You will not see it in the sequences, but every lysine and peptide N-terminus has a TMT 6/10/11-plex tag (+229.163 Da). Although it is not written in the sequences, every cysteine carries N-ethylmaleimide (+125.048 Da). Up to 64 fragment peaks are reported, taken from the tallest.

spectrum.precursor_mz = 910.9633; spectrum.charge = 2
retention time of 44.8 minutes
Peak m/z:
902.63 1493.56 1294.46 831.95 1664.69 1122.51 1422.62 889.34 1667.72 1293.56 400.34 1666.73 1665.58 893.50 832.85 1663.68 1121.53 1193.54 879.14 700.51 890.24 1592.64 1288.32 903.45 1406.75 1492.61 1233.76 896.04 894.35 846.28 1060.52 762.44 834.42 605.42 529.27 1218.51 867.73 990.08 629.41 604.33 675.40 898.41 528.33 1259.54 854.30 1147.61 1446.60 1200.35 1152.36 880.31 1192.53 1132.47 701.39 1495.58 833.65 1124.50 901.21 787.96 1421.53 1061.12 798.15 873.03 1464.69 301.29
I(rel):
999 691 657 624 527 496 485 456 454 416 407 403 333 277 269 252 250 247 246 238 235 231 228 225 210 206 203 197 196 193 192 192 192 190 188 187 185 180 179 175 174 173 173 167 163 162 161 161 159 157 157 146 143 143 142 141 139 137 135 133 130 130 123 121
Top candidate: VAQTACMSACK
Match confidence: 0.99
PTMs: only the fixed ones
Elemental formula: C71[13C]8H131N17[15N]2O23S3
Monoisotopic mass: 1819.9036 Da
Matched intensity: 19%
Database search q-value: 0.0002
Protein's organism: Mus musculus
Measured neutral mass: 1819.912 Da
Ions assigned: 604.33 y2, 675.40 y3, 762.44 y4, 893.50 y5, 1121.53 y6, 1192.53 y7, 1293.56 y8, 1492.61 y10, 400.34 b2, 528.33 b3, 629.41 b4, 700.51 b5, 301.29 a1, 894.35 y5 iso1

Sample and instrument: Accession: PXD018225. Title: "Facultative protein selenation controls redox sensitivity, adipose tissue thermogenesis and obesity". This sample is of Mus musculus origin. Protease: trypsin. Data were collected with CID fragmentation on LTQ Orbitrap Velos. Fragment m/z values are accurate only to about 0.5.